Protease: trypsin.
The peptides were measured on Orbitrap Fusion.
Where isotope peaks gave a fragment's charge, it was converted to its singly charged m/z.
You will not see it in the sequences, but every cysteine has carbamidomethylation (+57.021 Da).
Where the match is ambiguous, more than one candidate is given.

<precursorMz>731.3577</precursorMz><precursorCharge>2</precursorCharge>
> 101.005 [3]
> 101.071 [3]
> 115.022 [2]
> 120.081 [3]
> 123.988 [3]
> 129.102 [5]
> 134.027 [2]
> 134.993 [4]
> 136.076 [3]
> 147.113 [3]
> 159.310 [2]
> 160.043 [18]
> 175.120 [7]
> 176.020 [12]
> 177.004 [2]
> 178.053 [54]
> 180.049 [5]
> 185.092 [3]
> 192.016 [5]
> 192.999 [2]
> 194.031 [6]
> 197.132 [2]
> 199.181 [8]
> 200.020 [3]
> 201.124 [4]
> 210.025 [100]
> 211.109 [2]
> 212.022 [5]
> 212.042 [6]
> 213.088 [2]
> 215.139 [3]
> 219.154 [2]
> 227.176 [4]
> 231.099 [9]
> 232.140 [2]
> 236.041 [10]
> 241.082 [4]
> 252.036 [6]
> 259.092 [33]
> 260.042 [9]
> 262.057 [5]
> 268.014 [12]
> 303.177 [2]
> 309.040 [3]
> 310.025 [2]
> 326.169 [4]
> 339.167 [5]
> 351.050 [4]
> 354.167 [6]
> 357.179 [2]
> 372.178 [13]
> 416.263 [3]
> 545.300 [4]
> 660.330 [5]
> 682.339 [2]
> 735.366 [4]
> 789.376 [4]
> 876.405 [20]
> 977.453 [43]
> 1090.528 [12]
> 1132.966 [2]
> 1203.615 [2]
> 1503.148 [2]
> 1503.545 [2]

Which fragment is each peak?
| m/z | ion |
|---|---|
| 101.071 | immonium Q |
| 175.120 | y1 |
| 231.099 | a2 |
| 241.082 | b2-H2O |
| 259.092 | b2 |
| 303.177 | y2 |
| 354.167 | b3-H2O |
| 372.178 | b3 |
| 416.263 | y3 |
| 545.300 | y4 |
| 660.330 | y5 |
| 789.376 | y6 |
| 876.405 | y7 |
| 977.453 | y8 |
| 1090.528 | y9 |
| 1203.615 | y10 |

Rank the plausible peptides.
1. EELLTSEDELQR [almost certain, 99%]

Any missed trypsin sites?
It has none.

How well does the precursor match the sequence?
Computed m/z 731.3570, giving +0.9 ppm error.

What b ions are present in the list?
b2 and b3.